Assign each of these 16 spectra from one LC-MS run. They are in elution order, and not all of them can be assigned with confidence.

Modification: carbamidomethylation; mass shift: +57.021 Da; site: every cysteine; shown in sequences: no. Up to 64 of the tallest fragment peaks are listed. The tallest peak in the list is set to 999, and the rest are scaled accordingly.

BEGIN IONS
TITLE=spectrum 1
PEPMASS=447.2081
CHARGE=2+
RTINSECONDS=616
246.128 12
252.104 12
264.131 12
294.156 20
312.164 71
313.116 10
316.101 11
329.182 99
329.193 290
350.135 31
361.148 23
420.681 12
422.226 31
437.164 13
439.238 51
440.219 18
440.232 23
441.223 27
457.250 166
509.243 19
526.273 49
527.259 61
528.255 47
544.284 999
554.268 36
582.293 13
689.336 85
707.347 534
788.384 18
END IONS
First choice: DAYSQPGR, 0.99
Mods: none | Cleavages seen: 4 of 7 | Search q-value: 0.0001
Assignments: 544.284 (y5); 707.347 (y6); 329.193 (y3); 457.250 (y4); 689.336 (y6-H2O); 312.164 (y3-NH3); 527.259 (y5-NH3); 439.238 (y4-H2O); 526.273 (y5-H2O); 350.135 (b3); 437.164 (b4); 264.131 (y5-NH3^2+)

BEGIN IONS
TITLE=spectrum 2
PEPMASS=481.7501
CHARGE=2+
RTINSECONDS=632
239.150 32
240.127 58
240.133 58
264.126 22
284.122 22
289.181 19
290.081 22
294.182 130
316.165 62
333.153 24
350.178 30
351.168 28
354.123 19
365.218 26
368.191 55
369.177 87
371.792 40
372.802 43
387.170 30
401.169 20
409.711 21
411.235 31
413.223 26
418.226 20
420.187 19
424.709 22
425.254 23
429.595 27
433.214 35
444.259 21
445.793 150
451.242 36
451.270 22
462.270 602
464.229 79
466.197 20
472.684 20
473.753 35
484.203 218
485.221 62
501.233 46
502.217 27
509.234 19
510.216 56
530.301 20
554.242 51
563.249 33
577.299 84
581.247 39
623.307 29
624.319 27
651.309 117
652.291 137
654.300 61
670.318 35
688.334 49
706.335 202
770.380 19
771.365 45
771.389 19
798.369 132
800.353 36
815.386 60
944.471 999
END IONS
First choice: QKEDPAFK, 0.99
Mods: none | Cleavages seen: 5 of 7 | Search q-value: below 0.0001
Assignments: 462.270 (y4); 484.203 (b4-NH3); 706.335 (y6); 652.291 (b6-NH3); 798.369 (b7-H2O); 294.182 (y2); 651.309 (b6-H2O); 369.177 (b3-NH3); 577.299 (y5); 316.165 (internal PAF); 240.133 (b2-NH3); 368.191 (b3-H2O); 688.334 (y6-H2O); 501.233 (b4); 581.247 (b5-NH3); 239.150 (b2-H2O); 365.218 (y3); 284.122 (internal DPA); 444.259 (y4-H2O)

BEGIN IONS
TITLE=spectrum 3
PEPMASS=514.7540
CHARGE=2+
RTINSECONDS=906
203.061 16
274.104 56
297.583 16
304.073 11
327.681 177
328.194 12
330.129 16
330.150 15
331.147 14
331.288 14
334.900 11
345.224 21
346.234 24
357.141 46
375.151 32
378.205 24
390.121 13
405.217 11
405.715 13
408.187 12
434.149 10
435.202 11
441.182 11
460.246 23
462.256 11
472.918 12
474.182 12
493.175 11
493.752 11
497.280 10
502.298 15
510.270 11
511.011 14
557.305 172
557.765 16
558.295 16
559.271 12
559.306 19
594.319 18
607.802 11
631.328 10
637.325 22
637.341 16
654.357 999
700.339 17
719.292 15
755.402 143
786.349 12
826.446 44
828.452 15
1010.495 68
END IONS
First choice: SDATPPDVAR, 0.99
Mods: none | Cleavages seen: 6 of 9 | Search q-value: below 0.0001
Assignments: 654.357 (y6); 327.681 (y6^2+); 557.305 (y5); 755.402 (y7); 274.104 (b3); 357.141 (b4-H2O); 826.446 (y8); 375.151 (b4); 378.205 (y7^2+); 460.246 (y4); 637.325 (y6-NH3); 345.224 (y3); 328.194 (y3-NH3)

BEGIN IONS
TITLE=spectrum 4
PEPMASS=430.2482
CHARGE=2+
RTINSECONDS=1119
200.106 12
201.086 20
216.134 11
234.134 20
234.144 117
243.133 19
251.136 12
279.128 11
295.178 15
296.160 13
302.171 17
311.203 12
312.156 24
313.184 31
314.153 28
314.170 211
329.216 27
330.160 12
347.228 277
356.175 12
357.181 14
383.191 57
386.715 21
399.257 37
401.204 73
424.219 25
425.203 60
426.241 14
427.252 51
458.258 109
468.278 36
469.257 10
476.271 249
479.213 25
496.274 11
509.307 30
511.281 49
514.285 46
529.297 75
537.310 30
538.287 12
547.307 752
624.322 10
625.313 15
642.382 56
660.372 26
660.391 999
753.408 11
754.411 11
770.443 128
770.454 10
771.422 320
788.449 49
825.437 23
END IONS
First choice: AQIAELSK, 0.99
Mods: none | Cleavages seen: 6 of 7 | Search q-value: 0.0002
Assignments: 660.391 (y6); 547.307 (y5); 771.422 (y7-NH3); 347.228 (y3); 476.271 (y4); 314.170 (internal IAE); 770.443 (y7-H2O); 234.144 (y2); 458.258 (y4-H2O); 529.297 (y5-H2O); 401.204 (internal AELS); 642.382 (y6-H2O); 427.252 (internal IAEL); 788.449 (y7); 313.184 (b3); 329.216 (y3-H2O); 201.086 (internal AE); 243.133 (internal EL); 295.178 (b3-H2O); 296.160 (b3-NH3); 216.134 (y2-H2O)

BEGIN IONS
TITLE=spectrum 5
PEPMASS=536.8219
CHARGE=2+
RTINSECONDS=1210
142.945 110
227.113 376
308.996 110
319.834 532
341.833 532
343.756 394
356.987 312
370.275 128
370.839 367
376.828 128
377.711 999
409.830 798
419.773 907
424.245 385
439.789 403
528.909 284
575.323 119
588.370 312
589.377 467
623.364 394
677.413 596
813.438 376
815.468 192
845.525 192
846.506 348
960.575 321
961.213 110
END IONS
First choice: LNGLSAEKLK, 0.90
Mods: none | Cleavages seen: 3 of 9 | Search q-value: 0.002
Assignments: 813.438 (b8); 588.370 (y5); 845.525 (y8)

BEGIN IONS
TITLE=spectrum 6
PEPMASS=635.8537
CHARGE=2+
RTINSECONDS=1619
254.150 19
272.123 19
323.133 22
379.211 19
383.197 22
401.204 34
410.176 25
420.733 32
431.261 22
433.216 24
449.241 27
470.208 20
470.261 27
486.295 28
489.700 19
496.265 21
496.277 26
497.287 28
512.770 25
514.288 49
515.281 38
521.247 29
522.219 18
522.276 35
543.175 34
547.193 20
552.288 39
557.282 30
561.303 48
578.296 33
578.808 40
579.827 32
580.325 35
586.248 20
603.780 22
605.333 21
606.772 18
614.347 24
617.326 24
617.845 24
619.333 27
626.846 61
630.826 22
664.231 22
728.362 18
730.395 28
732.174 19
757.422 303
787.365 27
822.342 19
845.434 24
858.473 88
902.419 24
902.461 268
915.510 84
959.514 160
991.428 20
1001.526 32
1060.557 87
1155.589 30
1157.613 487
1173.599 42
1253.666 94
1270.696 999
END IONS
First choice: IPTTTPAETLAR, 0.90
Mods: none | Cleavages seen: 5 of 11 | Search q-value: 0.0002
Assignments: 1270.696 (precursor); 1157.613 (y11); 757.422 (y7); 959.514 (y9); 858.473 (y8); 1060.557 (y10); 626.846 (precursor-H2O^2+); 514.288 (b5); 522.276 (y10-NH3^2+); 401.204 (internal PTTT); 420.733 (y8-H2O^2+); 486.295 (a5); 496.277 (b5-H2O); 379.211 (y7^2+)
Likely interfering peptide: VATVGDIDANVAK, charge 2, m/z 636.84; its peaks: 431.261 (y4); 617.326 (y6); 845.434 (y8); 902.461 (y9); 1001.526 (y10)

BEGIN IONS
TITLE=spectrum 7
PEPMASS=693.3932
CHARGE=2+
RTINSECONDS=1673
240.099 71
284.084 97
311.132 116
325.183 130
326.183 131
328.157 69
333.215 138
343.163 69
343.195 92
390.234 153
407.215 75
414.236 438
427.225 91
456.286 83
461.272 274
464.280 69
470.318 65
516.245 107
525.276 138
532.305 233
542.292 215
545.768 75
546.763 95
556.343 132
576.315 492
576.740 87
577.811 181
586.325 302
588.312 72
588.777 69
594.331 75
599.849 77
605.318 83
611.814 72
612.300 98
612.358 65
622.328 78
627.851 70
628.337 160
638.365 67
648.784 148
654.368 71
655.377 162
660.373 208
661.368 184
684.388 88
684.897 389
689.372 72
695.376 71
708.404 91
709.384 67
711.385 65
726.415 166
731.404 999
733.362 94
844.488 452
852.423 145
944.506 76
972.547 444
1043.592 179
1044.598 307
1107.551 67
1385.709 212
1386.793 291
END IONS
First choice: LTQAQLAQAAGVSK, 0.99
Mods: none | Cleavages seen: 10 of 13 | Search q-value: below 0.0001
Assignments: 731.404 (y8); 844.488 (y9); 972.547 (y10); 414.236 (b4); 586.325 (y12^2+); 461.272 (y5); 532.305 (y6); 542.292 (b5); 660.373 (y7); 577.811 (y12-NH3^2+); 1043.592 (y11); 726.415 (b7); 655.377 (b6); 628.337 (y13-NH3^2+); 390.234 (y4); 333.215 (y3); 325.183 (b3-H2O); 343.195 (b3); 708.404 (b7-H2O); 684.388 (precursor-H2O^2+); 709.384 (b7-NH3)

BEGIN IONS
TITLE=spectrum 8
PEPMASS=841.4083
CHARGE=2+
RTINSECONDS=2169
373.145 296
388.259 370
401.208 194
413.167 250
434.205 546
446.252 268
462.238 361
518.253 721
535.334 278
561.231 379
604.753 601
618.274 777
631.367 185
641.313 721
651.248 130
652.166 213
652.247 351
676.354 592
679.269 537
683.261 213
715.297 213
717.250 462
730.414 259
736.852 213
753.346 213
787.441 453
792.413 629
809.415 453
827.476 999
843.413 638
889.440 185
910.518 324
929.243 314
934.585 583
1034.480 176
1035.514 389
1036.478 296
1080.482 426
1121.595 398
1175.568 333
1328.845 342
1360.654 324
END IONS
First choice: TAEVCFM(ox)PVSVGGGVR, 0.90
Mods: oxidation on M7 | Cleavages seen: 5 of 15 | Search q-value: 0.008
Assignments: 827.476 (y9); 641.313 (y12^2+); 809.415 (precursor-CH4SO^2+); 1121.595 (y11); 561.231 (b5); 910.518 (y10-CH4SO); 730.414 (y8); 401.208 (b4); 631.367 (y7)

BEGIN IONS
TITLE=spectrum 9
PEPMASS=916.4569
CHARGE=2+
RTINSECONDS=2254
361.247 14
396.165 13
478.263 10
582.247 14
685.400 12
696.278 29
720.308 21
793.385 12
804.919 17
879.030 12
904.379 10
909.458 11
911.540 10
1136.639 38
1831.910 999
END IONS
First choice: SHNGWNPEPLPESVLR, 0.60
Assignments: 1831.910 (precursor); 1136.639 (y10); 696.278 (b6); 582.247 (b5); 396.165 (b4); 904.379 (b8-H2O)

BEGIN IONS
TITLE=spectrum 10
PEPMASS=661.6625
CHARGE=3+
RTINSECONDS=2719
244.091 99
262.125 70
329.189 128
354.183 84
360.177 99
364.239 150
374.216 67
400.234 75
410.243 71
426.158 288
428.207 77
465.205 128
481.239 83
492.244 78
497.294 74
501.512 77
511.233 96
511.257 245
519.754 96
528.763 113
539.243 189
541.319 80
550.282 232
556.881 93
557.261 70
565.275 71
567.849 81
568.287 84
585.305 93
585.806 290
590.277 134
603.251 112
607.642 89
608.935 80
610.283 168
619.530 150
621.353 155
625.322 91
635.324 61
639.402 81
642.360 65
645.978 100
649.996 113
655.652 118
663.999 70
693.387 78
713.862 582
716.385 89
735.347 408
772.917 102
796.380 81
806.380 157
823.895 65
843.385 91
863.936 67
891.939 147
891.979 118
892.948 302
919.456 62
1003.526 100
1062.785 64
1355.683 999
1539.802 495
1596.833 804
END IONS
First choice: EAGEGLAWLHLAGEGYPGR, 0.99
Mods: none | Cleavages seen: 11 of 18 | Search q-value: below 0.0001
Assignments: 1355.683 (y12); 1596.833 (y15); 713.862 (y13^2+); 1539.802 (y14); 735.347 (y7); 426.158 (b5-H2O); 539.243 (b6-H2O); 610.283 (b7-H2O); 806.380 (y8); 891.939 (y17^2+); 329.189 (y3); 655.652 (precursor-H2O^3+); 528.763 (y10^2+); 244.091 (internal GEG); 519.754 (y10-H2O^2+); 585.305 (y11^2+); 557.261 (b6); 919.456 (y9)

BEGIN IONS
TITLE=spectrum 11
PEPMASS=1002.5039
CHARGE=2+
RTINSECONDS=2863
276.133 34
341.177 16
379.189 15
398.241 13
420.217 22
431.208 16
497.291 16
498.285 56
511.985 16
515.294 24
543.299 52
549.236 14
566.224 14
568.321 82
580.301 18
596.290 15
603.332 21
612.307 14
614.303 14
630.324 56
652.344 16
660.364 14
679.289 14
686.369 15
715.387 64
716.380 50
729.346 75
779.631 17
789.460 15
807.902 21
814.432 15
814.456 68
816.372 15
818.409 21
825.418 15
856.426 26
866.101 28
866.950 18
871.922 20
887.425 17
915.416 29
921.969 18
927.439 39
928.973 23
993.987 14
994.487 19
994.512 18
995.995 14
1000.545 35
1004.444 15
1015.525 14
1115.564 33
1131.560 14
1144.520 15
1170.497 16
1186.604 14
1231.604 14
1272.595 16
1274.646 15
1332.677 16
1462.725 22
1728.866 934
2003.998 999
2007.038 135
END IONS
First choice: FQPGLSTSADWVFARPQP, 0.99
Mods: none | Cleavages seen: 12 of 17 | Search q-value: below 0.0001
Assignments: 2003.998 (precursor); 1728.866 (y16); 568.321 (y5); 814.456 (y7); 715.387 (y6); 630.324 (b6); 543.299 (b5); 1000.545 (y8); 276.133 (b2); 1115.564 (y9); 856.426 (y16-NH3^2+); 928.973 (y17^2+); 818.409 (b8); 807.902 (y15-NH3^2+); 871.922 (b16-H2O^2+); 994.487 (precursor-NH3^2+ isotope); 497.291 (y4); 1272.595 (b12-NH3); 341.177 (y3); 612.307 (b6-H2O); 1186.604 (y10); 993.987 (precursor-NH3^2+)

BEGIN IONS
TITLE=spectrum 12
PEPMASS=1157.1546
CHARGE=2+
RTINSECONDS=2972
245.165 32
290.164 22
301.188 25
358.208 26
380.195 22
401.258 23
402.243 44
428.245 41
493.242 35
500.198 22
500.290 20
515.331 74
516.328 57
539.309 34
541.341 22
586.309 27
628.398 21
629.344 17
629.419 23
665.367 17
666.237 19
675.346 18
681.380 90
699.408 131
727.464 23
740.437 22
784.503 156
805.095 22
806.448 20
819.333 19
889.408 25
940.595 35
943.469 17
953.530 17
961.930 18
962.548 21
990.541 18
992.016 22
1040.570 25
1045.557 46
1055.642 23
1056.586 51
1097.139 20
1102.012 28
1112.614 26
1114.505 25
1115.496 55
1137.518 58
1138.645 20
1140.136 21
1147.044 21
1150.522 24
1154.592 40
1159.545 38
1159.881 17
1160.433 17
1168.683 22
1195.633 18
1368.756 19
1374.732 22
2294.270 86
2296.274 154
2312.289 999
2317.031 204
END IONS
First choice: VTNLGTLSTTGVNNGVGVLIIGGR with an M+1 precursor, 0.90
Mods: none | Cleavages seen: 10 of 23
Assignments: 2312.289 (precursor); 784.503 (y8); 699.408 (b7); 681.380 (b7-H2O); 515.331 (y5); 1056.586 (y22^2+); 1045.557 (b11); 402.243 (y4); 428.245 (b4); 940.595 (y10); 586.309 (b6); 1168.683 (y12)

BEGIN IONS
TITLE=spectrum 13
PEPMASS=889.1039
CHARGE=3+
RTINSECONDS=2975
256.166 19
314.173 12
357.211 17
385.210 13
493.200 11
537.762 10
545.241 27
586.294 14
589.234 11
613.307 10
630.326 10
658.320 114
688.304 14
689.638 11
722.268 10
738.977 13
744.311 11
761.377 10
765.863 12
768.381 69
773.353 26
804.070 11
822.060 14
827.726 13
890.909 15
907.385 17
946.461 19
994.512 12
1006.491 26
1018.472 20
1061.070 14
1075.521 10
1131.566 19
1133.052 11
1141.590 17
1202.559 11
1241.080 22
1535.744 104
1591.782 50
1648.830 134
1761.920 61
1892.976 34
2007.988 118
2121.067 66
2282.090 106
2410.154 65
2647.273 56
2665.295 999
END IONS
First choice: LAAECLDMLIPHVQPGVSSDELDR, 0.90
Mods: only the fixed ones | Cleavages seen: 11 of 23 | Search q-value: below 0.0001
Assignments: 2665.295 (precursor); 1648.830 (y15); 2007.988 (y18); 658.320 (b6); 1535.744 (y14); 768.381 (y14^2+); 2121.067 (y19); 2410.154 (y21); 1761.920 (y16); 1591.782 (b14); 1892.976 (y17); 545.241 (b5); 773.353 (b7); 1241.080 (y22^2+); 256.166 (b3); 385.210 (b4); 1202.559 (y11); 630.326 (a6); 537.762 (y10^2+)

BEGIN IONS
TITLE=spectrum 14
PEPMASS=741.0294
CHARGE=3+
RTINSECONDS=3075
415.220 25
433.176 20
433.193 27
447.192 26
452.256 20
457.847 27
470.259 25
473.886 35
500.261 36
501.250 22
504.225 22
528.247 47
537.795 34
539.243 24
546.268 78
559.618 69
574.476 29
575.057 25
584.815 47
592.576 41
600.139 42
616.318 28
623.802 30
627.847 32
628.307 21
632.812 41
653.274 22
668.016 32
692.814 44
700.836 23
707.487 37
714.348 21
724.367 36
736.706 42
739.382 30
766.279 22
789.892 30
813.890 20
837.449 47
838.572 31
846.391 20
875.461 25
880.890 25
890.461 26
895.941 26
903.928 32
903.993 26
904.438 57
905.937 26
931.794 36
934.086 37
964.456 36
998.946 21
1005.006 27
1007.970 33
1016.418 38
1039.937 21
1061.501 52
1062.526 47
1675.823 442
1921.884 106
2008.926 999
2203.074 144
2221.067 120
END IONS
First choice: VLSDMPMAMTAHVVYTAIDR, 0.90
Mods: none | Cleavages seen: 8 of 19 | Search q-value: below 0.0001
Assignments: 2008.926 (y18); 1675.823 (y15); 2221.067 (precursor); 1921.884 (y17); 546.268 (b5); 904.438 (y16^2+ isotope); 1061.501 (y19^2+); 528.247 (b5-H2O); 837.449 (y7); 692.814 (b13^2+); 724.367 (y13^2+); 903.928 (y16^2+); 789.892 (y14^2+); 447.192 (internal LSDM); 415.220 (b4)

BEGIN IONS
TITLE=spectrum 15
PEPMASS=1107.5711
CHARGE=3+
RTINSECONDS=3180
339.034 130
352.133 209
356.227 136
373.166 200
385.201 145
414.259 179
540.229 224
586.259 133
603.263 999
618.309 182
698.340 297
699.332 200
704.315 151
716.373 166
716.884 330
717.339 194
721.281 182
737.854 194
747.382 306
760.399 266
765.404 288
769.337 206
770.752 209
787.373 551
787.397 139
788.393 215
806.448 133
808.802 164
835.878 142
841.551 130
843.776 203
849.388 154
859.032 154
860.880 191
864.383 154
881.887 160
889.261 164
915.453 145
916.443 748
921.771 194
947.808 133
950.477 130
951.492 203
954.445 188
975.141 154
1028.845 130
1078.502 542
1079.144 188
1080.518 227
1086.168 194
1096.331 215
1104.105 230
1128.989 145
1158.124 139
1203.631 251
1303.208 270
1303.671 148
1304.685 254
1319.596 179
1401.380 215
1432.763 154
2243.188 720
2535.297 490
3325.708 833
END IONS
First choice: GLSDETLAQYPLAGGVFAVPVDVAGQPQHEVR, 0.90
Mods: none | Cleavages seen: 9 of 31 | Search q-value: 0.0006
Assignments: 603.263 (b6); 2243.188 (y22); 787.373 (b8); 1078.502 (b10); 747.382 (y6-H2O); 698.340 (b7-H2O); 765.404 (y6); 1203.631 (y23^2+); 373.166 (b4); 618.309 (y11^2+); 716.373 (y13^2+); 915.453 (b9); 950.477 (y8)

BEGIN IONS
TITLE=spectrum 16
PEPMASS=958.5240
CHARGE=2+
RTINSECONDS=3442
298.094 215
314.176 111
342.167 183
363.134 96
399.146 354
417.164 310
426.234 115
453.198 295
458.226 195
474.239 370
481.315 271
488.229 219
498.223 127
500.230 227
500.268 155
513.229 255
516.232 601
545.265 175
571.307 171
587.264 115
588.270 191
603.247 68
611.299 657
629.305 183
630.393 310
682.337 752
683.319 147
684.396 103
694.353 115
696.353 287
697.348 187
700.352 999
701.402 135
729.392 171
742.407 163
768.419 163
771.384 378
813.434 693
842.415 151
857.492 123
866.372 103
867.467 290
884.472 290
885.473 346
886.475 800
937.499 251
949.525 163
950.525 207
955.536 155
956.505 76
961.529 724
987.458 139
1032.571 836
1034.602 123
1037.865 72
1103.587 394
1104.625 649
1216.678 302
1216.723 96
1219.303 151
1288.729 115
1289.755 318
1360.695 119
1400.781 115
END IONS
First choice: EGETVLAIAAPYAAAVLEK, 0.90
Mods: none | Cleavages seen: 8 of 18 | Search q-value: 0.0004
Assignments: 700.352 (b7); 1032.571 (y10); 682.337 (b7-H2O); 961.529 (y9); 813.434 (b8); 611.299 (b6-H2O); 516.232 (b5); 399.146 (b4-H2O); 885.473 (y18-NH3^2+); 417.164 (b4); 630.393 (y6); 1216.678 (y12); 884.472 (b9); 937.499 (b10-H2O); 629.305 (b6); 949.525 (precursor-H2O^2+); 498.223 (b5-H2O); 684.396 (y7-NH3)

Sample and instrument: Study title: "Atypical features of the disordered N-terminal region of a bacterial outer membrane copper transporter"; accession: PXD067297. The sample material stems from Caulobacter vibrioides NA1000. Experimental condition: strain: NA1000; medium: PYE. enzyme=trypsin. Spectra from timsTOF Pro.